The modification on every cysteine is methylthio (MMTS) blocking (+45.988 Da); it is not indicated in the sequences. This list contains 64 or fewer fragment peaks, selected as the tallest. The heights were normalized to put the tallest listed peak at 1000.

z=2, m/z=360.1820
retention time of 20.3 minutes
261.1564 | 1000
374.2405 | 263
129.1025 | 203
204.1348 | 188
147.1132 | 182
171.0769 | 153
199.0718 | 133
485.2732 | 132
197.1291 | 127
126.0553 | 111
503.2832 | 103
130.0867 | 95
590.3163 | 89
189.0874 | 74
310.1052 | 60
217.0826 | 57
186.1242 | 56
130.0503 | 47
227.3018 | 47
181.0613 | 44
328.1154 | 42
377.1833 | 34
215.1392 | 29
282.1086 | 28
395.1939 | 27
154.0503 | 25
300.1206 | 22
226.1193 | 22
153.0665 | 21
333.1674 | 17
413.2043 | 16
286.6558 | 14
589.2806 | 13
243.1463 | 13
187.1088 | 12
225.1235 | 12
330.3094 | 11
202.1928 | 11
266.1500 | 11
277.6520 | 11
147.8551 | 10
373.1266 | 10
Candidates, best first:
#1 ESEIGGK (0.50)
#2 ESELGGK (0.50)
Leucine and isoleucine cannot be told apart here.
Measured neutral mass: 718.349 Da
Interpreted peaks (best match): 129.1025: y(1)-H2O, 130.0867: y(1)-NH3, 147.1132: y(1), 186.1242: y(2)-H2O, 187.1088: y(2)-NH3, 189.0874: a(2), 199.0718: b(2)-H2O, 204.1348: y(2), 217.0826: b(2), 243.1463: y(3)-H2O, 261.1564: y(3), 286.6558: y(6)-H2O++, 328.1154: b(3)-H2O, 374.2405: y(4), 485.2732: y(5)-H2O, 503.2832: y(5), 590.3163: y(6)

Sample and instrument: organism=Arabidopsis thaliana. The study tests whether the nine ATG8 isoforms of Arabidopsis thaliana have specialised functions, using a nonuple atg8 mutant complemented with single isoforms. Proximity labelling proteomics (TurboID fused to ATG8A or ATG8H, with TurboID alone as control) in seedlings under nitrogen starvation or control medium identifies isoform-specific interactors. Recorded for this sample: strain: Col-0; material: seedlings, 7-day-old; extract: streptavidin pull-down of biotinylated proteins, on-bead trypsin digest. Proteins were cut into peptides with trypsin. Instrument: Orbitrap Exploris 480; fragmentation: HCD.